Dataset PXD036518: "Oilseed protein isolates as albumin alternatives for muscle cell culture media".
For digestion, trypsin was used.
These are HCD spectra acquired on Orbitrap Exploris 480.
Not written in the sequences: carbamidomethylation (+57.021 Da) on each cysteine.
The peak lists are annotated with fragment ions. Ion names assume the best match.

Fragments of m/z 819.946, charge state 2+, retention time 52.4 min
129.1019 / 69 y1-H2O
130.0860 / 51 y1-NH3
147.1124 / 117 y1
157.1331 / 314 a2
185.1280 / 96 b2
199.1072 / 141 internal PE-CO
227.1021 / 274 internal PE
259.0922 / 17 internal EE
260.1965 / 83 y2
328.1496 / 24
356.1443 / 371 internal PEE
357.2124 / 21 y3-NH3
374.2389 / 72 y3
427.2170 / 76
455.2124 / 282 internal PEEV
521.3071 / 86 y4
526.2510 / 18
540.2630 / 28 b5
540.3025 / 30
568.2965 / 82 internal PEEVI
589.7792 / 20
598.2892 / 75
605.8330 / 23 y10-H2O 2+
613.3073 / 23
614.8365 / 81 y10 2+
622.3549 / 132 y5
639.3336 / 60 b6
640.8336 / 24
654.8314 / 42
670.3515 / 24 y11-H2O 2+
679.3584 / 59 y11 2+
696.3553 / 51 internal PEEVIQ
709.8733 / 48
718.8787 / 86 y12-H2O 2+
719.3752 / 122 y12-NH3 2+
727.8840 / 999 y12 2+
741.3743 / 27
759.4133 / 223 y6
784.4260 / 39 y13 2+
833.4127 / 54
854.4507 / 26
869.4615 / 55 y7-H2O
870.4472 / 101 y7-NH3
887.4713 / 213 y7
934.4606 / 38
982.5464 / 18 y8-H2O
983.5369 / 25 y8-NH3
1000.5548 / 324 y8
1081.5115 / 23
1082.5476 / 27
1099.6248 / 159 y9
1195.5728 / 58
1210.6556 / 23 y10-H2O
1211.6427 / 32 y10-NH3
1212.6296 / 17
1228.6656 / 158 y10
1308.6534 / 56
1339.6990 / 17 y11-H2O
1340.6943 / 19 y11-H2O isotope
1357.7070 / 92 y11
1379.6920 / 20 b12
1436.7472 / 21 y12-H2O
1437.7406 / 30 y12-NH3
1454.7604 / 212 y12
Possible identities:
- ALPEEVIQHTFNLK [99%]
Cleavages seen: 13 of 13